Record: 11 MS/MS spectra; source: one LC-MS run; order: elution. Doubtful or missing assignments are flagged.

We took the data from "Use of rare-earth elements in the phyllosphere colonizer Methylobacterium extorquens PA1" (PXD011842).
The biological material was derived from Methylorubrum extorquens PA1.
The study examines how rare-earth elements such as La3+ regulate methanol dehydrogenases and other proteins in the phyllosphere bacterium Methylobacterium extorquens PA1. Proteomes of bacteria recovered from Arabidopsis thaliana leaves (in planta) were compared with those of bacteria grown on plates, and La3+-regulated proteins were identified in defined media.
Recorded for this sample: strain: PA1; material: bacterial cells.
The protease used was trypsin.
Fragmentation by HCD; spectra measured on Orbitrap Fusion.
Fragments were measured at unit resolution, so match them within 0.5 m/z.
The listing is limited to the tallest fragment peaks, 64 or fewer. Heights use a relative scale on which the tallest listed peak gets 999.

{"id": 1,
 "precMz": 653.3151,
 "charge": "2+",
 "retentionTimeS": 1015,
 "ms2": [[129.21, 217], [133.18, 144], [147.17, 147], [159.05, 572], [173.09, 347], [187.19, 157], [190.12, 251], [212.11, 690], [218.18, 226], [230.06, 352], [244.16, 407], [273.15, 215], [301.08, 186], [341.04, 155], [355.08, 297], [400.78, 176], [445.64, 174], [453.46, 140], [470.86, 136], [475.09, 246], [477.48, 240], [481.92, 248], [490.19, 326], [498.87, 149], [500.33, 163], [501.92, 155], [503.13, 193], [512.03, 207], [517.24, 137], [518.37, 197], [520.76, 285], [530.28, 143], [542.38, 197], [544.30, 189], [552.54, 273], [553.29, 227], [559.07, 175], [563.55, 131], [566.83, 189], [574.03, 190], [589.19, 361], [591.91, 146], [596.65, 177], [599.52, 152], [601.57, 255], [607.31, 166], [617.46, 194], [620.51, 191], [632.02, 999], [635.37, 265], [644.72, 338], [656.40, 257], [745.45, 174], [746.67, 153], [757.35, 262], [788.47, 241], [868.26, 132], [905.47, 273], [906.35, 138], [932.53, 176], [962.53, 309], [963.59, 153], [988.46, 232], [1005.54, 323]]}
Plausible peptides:
- ASAAGC(cam)GNKDLAK(carb), 65%
- ASAAGC(cam)GNK(carb)DLAK, 20%
Assignments for the leading candidate: 190.12: y1; 617.46: y5; 788.47: y7; 1005.54: y9; 159.05: b2; 230.06: b3; 301.08: b4; 932.53: b10; 173.09: y1-NH3; 244.16: y2-NH3; 988.46: y9-NH3; 212.11: b3-H2O; 273.15: a4; 644.72: prec-H2O++

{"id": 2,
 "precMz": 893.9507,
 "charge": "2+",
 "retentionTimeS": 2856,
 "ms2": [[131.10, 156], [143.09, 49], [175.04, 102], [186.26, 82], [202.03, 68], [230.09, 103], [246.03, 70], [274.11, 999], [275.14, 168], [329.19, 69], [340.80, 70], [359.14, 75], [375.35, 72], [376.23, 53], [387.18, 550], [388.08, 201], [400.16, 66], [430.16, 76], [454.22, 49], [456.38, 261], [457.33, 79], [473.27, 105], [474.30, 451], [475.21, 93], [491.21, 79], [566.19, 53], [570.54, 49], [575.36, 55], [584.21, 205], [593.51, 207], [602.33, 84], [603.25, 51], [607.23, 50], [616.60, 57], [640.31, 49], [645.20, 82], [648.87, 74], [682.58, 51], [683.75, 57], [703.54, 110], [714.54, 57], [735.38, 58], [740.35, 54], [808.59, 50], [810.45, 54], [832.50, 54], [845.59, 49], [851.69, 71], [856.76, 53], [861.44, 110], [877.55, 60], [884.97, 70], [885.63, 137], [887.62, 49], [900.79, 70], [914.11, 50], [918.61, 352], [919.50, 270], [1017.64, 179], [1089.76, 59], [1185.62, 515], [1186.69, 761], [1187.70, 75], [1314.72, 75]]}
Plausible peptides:
- (cam)-TDLSQPAVGSAQAESIR, 75%
Assignments: 175.04: y1; 375.35: y3; 575.36: y5; 703.54: y6; 861.44: y8; 918.61: y9; 1017.64: y10; 1185.62: y12; 593.51: y12++; 274.11: b2; 387.18: b3; 474.30: b4; 602.33: b5; 456.38: b4-H2O; 584.21: b5-H2O; 131.10: a1; 359.14: a3; 884.97: prec-H2O++; 388.08: b3 isotope; 457.33: b4-H2O isotope; 475.21: b4 isotope

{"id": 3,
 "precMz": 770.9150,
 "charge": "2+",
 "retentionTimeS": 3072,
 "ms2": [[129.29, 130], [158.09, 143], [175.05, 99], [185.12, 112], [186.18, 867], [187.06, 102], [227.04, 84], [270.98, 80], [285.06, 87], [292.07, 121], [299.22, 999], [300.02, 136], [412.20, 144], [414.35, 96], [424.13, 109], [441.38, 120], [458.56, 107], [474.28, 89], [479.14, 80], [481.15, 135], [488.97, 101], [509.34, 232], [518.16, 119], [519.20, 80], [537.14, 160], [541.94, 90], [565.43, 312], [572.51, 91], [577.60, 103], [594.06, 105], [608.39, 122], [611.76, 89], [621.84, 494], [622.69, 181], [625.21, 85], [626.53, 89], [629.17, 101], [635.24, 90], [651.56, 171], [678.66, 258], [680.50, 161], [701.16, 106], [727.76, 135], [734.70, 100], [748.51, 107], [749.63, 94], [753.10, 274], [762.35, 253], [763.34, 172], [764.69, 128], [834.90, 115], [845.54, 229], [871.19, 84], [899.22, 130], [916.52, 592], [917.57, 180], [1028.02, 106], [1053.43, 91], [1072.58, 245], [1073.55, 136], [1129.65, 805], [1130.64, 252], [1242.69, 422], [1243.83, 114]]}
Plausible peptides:
- (cam)-GAIIGGVAGHYLAER, 70%
Assignments: 175.05: y1; 845.54: y7; 916.52: y8; 1072.58: y10; 1129.65: y11; 565.43: y11++; 1242.69: y12; 621.84: y12++; 678.66: y13++; 186.18: b2; 299.22: b3; 412.20: b4; 441.38: a5; 158.09: a2 or y1-NH3; 917.57: y8 isotope; 1073.55: y10 isotope; 1130.64: y11 isotope; 1243.83: y12 isotope

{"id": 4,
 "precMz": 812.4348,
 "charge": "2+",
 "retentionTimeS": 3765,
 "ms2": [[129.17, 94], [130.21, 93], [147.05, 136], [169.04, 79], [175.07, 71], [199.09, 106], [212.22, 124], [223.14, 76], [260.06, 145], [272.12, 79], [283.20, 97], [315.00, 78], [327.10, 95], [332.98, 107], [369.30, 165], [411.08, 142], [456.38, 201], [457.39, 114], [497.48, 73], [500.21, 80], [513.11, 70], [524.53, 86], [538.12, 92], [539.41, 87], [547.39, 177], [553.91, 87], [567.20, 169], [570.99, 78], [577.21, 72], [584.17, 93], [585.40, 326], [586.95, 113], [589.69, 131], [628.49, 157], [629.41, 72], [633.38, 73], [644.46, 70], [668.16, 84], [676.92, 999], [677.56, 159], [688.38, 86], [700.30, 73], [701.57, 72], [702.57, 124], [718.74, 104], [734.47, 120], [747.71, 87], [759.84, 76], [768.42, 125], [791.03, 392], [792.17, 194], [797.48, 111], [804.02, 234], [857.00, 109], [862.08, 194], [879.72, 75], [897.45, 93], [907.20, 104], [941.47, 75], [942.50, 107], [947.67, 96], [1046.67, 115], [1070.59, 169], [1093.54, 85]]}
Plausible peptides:
- (carb)-LDPNAKEIDEPVLK, 90%
Assignments: 147.05: y1; 260.06: y2; 456.38: y4; 585.40: y5; 700.30: y6; 942.50: y8; 1070.59: y9; 628.49: y11++; 676.92: y12++; 734.47: y13++; 272.12: b2; 369.30: b3; 633.38: b11++; 129.17: a1 or y1-H2O

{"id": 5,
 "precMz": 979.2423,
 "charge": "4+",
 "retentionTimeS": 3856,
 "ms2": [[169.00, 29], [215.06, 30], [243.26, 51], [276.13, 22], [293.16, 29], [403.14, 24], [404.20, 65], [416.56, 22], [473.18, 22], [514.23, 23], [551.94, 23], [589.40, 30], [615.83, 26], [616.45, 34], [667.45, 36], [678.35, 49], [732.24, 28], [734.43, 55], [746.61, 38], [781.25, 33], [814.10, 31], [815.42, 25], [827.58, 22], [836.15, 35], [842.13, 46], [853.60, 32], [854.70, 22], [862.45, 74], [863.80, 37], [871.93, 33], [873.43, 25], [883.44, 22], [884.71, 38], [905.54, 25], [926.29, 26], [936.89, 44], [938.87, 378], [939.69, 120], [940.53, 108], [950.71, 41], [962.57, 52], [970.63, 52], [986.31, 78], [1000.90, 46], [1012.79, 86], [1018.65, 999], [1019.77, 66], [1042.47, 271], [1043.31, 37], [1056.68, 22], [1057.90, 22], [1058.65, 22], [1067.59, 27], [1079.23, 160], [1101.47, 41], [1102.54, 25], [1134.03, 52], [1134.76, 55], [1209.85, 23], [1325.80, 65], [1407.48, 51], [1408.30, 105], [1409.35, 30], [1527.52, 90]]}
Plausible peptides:
- IEGESFQAPAAPSAGTSIAEKEAPNTEYKPLLPN(deam)QTR, 90%
Assignments: 276.13: y2; 404.20: y3; 616.45: y5; 1067.59: y9; 1407.48: y26++; 938.87: y26+++; 1018.65: y29+++; 243.26: b2; 862.45: b8; 1101.47: b11; 1102.54: b11 isotope

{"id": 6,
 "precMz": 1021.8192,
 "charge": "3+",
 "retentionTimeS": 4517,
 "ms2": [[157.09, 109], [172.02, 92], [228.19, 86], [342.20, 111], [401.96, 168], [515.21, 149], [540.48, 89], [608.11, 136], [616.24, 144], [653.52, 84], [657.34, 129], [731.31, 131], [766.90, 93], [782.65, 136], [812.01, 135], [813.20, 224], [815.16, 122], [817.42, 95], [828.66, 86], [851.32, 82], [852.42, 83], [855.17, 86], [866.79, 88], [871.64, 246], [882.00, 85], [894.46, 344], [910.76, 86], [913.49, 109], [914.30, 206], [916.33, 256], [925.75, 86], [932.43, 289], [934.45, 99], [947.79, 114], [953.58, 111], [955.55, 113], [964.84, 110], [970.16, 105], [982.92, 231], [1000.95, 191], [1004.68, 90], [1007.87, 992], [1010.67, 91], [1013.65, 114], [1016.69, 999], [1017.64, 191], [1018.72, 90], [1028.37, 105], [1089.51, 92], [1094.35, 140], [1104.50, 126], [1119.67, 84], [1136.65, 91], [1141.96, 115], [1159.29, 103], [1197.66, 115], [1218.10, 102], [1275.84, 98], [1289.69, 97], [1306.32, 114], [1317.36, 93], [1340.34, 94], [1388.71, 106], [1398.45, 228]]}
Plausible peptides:
- (carb)-LLDEDTEEEKTYQLVGEPEADVREGR, 35%
Assignments: 616.24: y5; 731.31: y6; 401.96: y7++; 1028.37: y9; 657.34: y12++; 1218.10: y21++; 1275.84: y22++; 1340.34: y23++; 932.43: y24+++; 157.09: b1; 925.75: b15++; 913.49: y8-H2O

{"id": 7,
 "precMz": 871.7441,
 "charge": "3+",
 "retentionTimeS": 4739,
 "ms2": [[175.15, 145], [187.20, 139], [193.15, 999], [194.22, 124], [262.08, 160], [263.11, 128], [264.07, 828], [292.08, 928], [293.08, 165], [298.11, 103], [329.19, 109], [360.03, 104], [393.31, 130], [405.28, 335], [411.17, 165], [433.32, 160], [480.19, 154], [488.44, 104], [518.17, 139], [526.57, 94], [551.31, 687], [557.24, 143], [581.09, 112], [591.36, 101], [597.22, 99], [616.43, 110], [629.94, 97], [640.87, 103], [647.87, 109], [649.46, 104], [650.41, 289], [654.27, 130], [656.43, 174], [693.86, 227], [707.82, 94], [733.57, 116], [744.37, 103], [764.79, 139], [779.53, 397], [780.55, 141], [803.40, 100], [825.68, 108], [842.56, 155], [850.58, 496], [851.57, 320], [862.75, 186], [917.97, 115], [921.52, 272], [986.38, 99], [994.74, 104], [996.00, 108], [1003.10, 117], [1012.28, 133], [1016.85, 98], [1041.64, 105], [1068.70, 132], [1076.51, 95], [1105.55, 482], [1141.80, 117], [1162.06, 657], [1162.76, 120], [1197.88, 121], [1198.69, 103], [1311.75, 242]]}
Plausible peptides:
- (cam)-YALGEGIEKEEGPDFAAEVASMSR, 70%
Assignments: 175.15: y1; 262.08: y2; 393.31: y3; 480.19: y4; 551.31: y5; 650.41: y6; 779.53: y7; 850.58: y8; 921.52: y9; 1068.70: y10; 640.87: y12++; 862.75: y16++; 1012.28: y19++; 1076.51: y20++; 292.08: b2; 405.28: b3; 591.36: b5; 193.15: a1; 264.07: a2; 917.97: b17++ or y17-H2O++; 780.55: y7 isotope; 851.57: y8 isotope

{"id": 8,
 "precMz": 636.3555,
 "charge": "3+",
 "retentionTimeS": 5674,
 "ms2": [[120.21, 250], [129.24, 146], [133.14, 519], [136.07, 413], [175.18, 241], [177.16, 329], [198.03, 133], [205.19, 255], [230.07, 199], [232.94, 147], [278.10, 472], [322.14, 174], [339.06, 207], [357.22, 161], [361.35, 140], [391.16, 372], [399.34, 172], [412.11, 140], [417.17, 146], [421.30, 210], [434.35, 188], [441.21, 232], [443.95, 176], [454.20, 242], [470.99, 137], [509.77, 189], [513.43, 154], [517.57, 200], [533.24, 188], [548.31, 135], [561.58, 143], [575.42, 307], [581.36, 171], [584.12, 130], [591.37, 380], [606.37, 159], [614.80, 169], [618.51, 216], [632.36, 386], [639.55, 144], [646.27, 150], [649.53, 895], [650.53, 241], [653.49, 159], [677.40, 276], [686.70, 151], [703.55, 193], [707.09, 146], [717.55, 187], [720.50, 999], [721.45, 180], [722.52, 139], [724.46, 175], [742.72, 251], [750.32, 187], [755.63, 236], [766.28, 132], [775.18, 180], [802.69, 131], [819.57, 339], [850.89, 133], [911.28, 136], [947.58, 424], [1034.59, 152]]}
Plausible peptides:
- YNLALGAGLSQVAGK(carb)VFR, 90%
Assignments: 175.18: y1; 322.14: y2; 421.30: y3; 720.50: y6; 819.57: y7; 947.58: y8; 1034.59: y9; 278.10: b2; 391.16: b3; 575.42: b5; 632.36: b6; 649.53: y5 or b14-H2O++; 120.21: immonium F; 136.07: immonium Y; 721.45: y6 isotope

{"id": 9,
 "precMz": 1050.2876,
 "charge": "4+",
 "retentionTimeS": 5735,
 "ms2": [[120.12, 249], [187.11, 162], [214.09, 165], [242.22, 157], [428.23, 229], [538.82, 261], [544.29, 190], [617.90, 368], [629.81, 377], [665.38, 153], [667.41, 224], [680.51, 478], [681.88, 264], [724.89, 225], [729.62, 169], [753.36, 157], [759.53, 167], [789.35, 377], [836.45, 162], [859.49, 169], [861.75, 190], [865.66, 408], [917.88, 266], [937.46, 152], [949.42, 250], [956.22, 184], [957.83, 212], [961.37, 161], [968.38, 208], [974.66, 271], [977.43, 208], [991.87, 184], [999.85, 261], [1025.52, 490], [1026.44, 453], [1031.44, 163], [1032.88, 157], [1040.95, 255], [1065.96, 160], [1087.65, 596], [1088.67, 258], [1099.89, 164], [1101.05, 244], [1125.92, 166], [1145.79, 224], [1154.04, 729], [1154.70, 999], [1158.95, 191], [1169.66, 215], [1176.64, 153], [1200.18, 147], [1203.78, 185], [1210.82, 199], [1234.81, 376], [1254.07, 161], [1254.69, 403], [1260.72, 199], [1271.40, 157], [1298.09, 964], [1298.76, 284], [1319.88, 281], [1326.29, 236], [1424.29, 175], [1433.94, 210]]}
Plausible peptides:
- (cam)-AIDAAGHPALLFVDGVSSIGSLPFKADEWKVDC(cam)AIAGSQK, 55%
Assignments: 949.42: y9; 1176.64: y11; 1025.52: y18++; 1125.92: y20++; 1154.04: y21++; 1210.82: y22++; 1254.07: y23++; 1298.09: y24++; 865.66: y24+++; 917.88: y26+++; 956.22: y27+++; 1319.88: y38+++; 242.22: b2; 428.23: b4; 974.66: b10; 1087.65: b11; 544.29: b11++; 1234.81: b12; 617.90: b12++; 667.41: b13++; 724.89: b14++; 1424.29: y27-H2O++; 665.38: a7; 120.12: immonium F; 1088.67: b11 isotope

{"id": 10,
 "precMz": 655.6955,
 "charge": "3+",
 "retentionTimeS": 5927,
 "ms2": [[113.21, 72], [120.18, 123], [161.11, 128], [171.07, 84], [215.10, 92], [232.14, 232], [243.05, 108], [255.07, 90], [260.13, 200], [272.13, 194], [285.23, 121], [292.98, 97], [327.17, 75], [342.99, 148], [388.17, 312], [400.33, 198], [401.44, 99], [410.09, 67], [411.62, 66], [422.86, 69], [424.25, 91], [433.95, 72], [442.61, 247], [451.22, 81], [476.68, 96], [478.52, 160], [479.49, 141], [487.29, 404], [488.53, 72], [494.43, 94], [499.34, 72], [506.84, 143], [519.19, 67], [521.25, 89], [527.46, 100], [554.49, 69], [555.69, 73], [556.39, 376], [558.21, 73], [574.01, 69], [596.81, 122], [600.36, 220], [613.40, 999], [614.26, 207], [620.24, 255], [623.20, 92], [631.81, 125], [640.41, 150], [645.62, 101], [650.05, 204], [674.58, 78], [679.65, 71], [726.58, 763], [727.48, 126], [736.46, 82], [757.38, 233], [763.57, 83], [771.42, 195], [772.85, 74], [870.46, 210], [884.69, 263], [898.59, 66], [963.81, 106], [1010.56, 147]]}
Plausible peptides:
- (cam)-MAQVLGNLAGNLIGGVGAPR, 75%
Assignments: 272.13: y2; 400.33: y4; 499.34: y5; 556.39: y6; 613.40: y7; 726.58: y8; 1010.56: y11; 260.13: b2; 388.17: b3; 487.29: b4; 600.36: b5; 771.42: b7; 506.84: b10++; 674.58: y15-H2O++; 161.11: a1; 232.14: a2; 650.05: prec-H2O+++; 614.26: y7 isotope; 727.48: y8 isotope

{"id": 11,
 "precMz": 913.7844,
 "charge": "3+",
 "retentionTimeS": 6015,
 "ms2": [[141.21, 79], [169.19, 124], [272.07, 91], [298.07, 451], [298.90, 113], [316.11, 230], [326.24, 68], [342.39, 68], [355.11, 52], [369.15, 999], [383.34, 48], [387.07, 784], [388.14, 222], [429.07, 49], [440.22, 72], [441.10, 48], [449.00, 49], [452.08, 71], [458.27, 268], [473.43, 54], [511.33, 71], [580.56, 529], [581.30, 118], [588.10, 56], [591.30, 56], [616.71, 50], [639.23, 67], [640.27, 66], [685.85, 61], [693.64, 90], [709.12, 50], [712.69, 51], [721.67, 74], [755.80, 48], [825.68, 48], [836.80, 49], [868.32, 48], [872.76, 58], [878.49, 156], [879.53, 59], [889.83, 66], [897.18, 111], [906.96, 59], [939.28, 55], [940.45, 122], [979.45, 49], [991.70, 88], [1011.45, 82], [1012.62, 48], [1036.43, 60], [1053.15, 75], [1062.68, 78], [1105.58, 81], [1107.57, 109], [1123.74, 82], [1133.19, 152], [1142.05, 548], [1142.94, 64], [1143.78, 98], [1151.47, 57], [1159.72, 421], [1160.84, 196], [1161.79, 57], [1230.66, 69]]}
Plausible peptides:
- (fo)-ADTAAPNGNGAQGQDLAPAINALAQYAK, 40%
Assignments: 693.64: y6; 878.49: y8; 991.70: y9; 1062.68: y10; 1159.72: y11; 1230.66: y12; 1036.43: y21++; 1142.05: y23++; 316.11: b3; 387.07: b4; 458.27: b5; 298.07: b3-H2O; 369.15: b4-H2O; 940.45: a11; 580.56: y5 or y11++; 388.14: b4 isotope; 879.53: y8 isotope; 1160.84: y11 isotope